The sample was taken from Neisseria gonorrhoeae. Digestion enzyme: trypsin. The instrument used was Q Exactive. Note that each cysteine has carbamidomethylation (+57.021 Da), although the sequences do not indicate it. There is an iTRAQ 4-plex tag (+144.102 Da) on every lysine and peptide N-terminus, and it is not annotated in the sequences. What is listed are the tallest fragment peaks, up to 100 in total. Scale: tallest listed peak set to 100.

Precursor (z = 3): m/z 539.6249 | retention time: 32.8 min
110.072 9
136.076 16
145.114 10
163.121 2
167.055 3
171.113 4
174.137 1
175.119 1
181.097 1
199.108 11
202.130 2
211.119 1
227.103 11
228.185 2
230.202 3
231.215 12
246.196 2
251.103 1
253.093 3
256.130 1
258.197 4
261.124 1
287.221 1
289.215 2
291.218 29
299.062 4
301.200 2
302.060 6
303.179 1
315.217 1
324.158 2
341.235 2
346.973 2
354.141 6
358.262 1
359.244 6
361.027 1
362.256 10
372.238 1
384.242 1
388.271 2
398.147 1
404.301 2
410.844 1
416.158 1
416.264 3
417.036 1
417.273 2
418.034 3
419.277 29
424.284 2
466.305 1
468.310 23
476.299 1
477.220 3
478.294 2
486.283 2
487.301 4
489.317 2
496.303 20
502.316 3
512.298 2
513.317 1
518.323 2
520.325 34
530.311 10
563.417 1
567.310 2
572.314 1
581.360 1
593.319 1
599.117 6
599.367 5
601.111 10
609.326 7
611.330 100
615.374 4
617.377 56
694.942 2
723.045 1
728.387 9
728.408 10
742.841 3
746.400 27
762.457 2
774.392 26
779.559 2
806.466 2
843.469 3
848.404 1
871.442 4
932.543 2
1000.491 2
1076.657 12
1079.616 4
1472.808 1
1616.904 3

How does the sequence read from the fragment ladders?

The precursor is at m/z 539.6249, its charge is 3+, and its neutral mass is 1615.853 Da.

y ions, from the C-terminus, starting at water plus a proton (19.018):
y1 291.218: +272.200 = K(+144.10)
y2 362.256: +71.038 = A
y3 419.277: +57.021 = G
y4 520.325: +101.048 = T
y5 617.377: +97.052 = P
y7 843.469: +226.092 = a gap (could be E + P, in either order)
The whole peptide (MH+) lies 773.39 above the last y ion, matching an unassigned stretch

From a start of one proton (1.007), the b ions read from the N-terminal end:
b1 258.197: +257.190 = L/I with the terminal +144.10
b2 359.244: +101.047 = T
b3 496.303: +137.059 = H
b4 611.330: +115.027 = D
b5 774.392: +163.062 = Y
b6 871.442: +97.050 = P
b7 1000.491: +129.049 = E

The matched peptide reads ITHDYPEPTGAK and has a calculated mass of 1615.845 Da. Telling L from I takes more than these masses.

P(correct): 0.99
Ions assigned: 611.330 [b4], 617.377 [y5], 520.325 [y4], 419.277 [y3], 291.218 [y1], 746.400 [a5], 774.392 [b5], 468.310 [a3], 496.303 [b3], 136.076 [imm(Y)], 199.108 [internal PT], 227.103 [internal PE], 728.408 [y6-H2O], 362.256 [y2], 110.072 [imm(H)], 354.141 [internal THD], 359.244 [b2], 599.367 [y5-H2O], 171.113 [internal PT-CO], 258.197 [b1], 871.442 [b6], 253.093 [internal HD], 502.316 [y4-H2O], 843.469 [y7], 230.202 [a1], 1000.491 [b7], 324.158 [internal PEP], 341.235 [b2-H2O], 478.294 [b3-H2O], 593.319 [b4-H2O], 256.130 [internal PTG], 181.097 [internal PT-H2O], 261.124 [internal YP], 416.158 [internal HDY]